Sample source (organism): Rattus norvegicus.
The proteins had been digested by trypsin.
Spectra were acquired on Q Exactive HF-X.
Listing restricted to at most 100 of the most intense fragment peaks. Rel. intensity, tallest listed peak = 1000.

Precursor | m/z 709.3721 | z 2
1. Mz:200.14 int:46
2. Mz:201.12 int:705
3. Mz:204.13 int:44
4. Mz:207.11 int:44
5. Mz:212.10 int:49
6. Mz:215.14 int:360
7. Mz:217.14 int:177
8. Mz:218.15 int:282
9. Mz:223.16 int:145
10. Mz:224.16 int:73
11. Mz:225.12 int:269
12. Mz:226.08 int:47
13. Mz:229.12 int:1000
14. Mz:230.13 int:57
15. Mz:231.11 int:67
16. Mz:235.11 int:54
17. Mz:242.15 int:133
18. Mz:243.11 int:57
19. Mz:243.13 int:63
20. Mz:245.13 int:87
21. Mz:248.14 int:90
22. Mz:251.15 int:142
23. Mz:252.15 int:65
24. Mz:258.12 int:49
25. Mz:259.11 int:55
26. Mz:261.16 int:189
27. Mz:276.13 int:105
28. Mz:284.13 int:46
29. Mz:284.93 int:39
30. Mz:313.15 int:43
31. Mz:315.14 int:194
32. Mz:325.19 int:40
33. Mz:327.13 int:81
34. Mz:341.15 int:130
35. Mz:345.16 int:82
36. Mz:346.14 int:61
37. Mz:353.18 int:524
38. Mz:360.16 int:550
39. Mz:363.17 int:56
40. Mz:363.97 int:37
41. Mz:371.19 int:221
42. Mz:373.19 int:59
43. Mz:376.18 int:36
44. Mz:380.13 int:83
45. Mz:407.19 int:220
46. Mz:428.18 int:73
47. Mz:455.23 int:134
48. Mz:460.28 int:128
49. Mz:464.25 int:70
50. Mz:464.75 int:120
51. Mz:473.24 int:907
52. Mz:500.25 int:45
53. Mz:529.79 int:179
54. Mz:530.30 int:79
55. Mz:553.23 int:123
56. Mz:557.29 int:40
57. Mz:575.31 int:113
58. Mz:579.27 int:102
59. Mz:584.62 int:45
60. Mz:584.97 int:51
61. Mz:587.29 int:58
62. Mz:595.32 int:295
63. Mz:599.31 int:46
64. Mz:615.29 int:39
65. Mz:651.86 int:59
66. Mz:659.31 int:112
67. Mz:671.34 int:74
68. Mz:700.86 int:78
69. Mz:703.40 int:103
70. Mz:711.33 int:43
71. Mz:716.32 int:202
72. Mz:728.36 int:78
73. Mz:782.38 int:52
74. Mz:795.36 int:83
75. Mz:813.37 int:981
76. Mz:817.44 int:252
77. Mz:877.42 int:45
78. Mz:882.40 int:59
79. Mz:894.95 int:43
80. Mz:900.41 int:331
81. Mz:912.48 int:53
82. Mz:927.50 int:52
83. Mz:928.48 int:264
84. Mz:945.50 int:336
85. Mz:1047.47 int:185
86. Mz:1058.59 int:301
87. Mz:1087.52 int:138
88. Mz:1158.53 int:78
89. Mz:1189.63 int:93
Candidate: DLMIQNKDELAK - almost certain, 99%
Modified residues: none
Molecular formula: C60H104N16O21S
Calculated mass: 1416.7283 Da
Precursor mass error: +1.0 ppm
Matched intensity: 47%
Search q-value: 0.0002
From protein: Succinate-semialdehyde dehydrogenase, mitochondrial (Aldh5a1, P51650)
Location: 117-128
Taxon: Rattus norvegicus
What each peak is:
- 218.15: y2
- 460.28: y4
- 575.31: y5
- 703.40: y6
- 817.44: y7
- 945.50: y8
- 1058.59: y9
- 529.79: y9^2+
- 1189.63: y10
- 595.32: y10^2+
- 651.86: y11^2+
- 229.12: b2
- 360.16: b3
- 473.24: b4
- 1087.52: b9
- 200.14: y2-H2O
- 557.29: y5-H2O
- 927.50: y8-H2O
- 928.48: y8-NH3
- 464.25: y8-H2O^2+
- 455.23: b4-H2O
- 201.12: a2
- 700.86: precursor-NH3^2+
- 242.15: int(IQ)
- 243.11: int(QN)
- 373.19: int(MIQ)